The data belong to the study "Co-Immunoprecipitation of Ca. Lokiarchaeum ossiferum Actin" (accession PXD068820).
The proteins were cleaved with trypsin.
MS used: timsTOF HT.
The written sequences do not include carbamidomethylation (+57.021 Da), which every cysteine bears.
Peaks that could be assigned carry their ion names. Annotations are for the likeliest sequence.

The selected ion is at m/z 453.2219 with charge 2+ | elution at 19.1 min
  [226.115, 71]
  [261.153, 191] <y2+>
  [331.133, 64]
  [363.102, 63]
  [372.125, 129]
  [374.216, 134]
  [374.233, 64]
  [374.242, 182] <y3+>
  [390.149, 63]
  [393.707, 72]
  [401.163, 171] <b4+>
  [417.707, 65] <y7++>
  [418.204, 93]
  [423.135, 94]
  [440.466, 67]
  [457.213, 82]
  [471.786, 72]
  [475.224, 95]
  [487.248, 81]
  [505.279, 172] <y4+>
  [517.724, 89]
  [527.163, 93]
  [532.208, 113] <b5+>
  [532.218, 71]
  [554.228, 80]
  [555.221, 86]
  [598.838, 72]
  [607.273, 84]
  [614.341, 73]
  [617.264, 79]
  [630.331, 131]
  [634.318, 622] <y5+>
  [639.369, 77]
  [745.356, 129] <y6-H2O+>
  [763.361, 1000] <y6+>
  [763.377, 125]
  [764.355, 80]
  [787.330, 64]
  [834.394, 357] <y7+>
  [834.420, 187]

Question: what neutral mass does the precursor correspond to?
Computed: 904.429 Da. Method: (m/z − 1.00728) × 2.

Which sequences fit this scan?
AAEEMINK
Conf.: 0.99
Not ruled out: none

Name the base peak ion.
Peak at m/z 763.361, assigned y6+: the last 6 residues (EEMINK), charge 1+.

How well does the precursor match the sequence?
The theoretical m/z is 453.2235, which gives an error of -3.5 ppm.

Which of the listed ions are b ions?
b4 and b5.

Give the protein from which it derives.
Uncharacterized protein (NEF87_002057, A0ABY6HTU5), residues 45 to 52.